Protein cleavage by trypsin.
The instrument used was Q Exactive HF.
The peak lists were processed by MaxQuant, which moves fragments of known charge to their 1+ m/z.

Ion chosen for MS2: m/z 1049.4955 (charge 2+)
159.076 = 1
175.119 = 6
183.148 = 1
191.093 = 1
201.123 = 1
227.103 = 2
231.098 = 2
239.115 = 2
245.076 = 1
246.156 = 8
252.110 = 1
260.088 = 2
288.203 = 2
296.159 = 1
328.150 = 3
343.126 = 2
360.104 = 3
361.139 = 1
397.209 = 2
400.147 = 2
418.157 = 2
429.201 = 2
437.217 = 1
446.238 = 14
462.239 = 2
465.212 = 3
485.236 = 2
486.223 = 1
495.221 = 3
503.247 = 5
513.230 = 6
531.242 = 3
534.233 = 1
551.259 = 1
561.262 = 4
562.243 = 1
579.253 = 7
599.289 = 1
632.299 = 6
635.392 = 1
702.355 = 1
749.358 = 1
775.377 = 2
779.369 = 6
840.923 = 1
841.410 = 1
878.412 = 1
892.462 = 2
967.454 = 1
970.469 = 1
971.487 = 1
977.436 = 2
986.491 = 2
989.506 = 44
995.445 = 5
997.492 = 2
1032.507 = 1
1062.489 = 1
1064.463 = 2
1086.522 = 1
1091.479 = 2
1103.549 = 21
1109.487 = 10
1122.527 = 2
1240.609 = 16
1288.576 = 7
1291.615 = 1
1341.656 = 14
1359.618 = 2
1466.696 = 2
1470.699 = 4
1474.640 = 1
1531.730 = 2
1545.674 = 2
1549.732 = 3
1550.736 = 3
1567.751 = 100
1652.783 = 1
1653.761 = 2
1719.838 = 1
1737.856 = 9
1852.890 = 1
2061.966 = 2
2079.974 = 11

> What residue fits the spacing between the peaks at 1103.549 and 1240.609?
Delta = 137.060; match: histidine (H) (residue mass 137.059).

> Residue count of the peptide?
Length: 20 residues.

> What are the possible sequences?
GTSDGLPETHNPLFADAEAR [99%]

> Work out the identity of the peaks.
{"175.119": "y1 +R", "246.156": "y2 +A", "446.238": "y4 +AE", "561.262": "y5 +D", "632.299": "y6 +A", "779.369": "y7 +F", "892.462": "y8 +L", "989.506": "y9 +P", "1103.549": "y10 +N", "1240.609": "y11 +H", "1341.656": "y12 +T", "1470.699": "y13 +E", "1567.751": "y14 +P", "840.923": "y15^2+ +L", "1737.856": "y16 +G", "1852.890": "y17 +D", "970.469": "y18^2+ +S", "159.076": "b2 +GT", "361.139": "b4 +SD", "418.157": "b5 +G", "531.242": "b6 +L", "995.445": "b10", "1109.487": "b11 +N", "1466.696": "b14 +PLF", "1086.522": "y10-17", "1549.732": "y14-18", "1550.736": "y14-17", "775.377": "y14-18^2+", "1719.838": "y16-18", "343.126": "b4-18", "400.147": "b5-18", "513.230": "b6-18", "977.436": "b10-18", "1091.479": "b11-18", "503.247": "a6", "967.454": "a10", "227.103": "int PE", "231.098": "int ET", "239.115": "int TH", "252.110": "int HN", "260.088": "int SDG", "328.150": "int PET", "397.209": "int GLPE", "465.212": "int PETH", "579.253": "int PETHN"}

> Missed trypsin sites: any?
Zero missed sites.

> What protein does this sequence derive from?
3-ketoacyl-CoA thiolase (fadA2, A0ABY3Z6I8), residues 126 to 145.

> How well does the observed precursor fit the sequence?
Using the theoretical m/z of 1049.4954, one obtains an error of +0.1 ppm.